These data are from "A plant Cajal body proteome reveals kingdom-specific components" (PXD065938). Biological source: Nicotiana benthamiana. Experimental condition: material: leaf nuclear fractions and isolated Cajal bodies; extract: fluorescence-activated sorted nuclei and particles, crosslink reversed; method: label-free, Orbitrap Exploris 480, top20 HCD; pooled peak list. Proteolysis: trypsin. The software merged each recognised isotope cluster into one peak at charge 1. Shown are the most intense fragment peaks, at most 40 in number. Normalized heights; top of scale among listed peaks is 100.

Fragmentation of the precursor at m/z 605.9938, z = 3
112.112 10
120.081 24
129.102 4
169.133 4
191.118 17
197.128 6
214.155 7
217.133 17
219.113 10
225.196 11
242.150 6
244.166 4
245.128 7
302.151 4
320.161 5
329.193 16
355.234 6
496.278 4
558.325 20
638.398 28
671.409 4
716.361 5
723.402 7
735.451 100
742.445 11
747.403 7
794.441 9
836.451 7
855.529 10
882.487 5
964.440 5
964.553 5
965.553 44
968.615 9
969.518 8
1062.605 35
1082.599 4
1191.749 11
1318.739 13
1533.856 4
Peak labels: 735.451 y7; 638.398 y6; 120.081 imm. F; 191.118 a2; 329.193 y3; 219.113 b2; 969.518 y9; 197.128 internal VP; 716.361 b7-18; 882.487 y8; 320.161 b3; 1082.599 y10; 1533.856 y15-64; 302.151 b3-18; 169.133 internal VP-28
Best hit: AFTATEILSM(ox)PPLVPGR, probability 99%
Modified residues: oxidation on M10
Calculated mass: 1814.9601 Da
Error: -0.3 ppm
Intensity explained: 47%
Bond coverage: 8 of 16
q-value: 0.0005